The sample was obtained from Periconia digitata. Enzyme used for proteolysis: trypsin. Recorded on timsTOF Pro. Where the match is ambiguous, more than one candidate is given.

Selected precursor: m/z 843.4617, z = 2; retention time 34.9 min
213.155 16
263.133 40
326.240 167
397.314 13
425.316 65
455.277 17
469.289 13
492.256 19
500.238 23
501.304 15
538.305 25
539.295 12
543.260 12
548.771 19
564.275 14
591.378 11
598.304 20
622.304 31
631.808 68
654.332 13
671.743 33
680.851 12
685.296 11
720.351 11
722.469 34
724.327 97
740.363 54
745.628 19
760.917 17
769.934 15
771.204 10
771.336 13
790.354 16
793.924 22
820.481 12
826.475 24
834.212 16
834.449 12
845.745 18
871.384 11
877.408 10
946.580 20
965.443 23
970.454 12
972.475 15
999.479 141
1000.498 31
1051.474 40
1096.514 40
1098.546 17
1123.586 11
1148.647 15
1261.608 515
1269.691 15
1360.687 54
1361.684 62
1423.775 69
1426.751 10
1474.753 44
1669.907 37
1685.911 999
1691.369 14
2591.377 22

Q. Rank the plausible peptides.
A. VLIVPLSSHSDFKPF [confident, 99%]

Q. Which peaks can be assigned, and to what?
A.
* 213.155 = b2
* 263.133 = y2
* 326.240 = b3
* 397.314 = a4
* 425.316 = b4
* 538.305 = y4
* 622.304 = y11-H2O^2
* 680.851 = y12^2
* 722.469 = b7
* 740.363 = y6
* 760.917 = b14^2
* 793.924 = y14^2
* 834.449 = parent-H2O^2
* 877.408 = y7
* 946.580 = b9
* 1051.474 = y9
* 1148.647 = b11
* 1261.608 = y11
* 1360.687 = y12
* 1361.684 = y12 M+1
* 1423.775 = b13
* 1685.911 = parent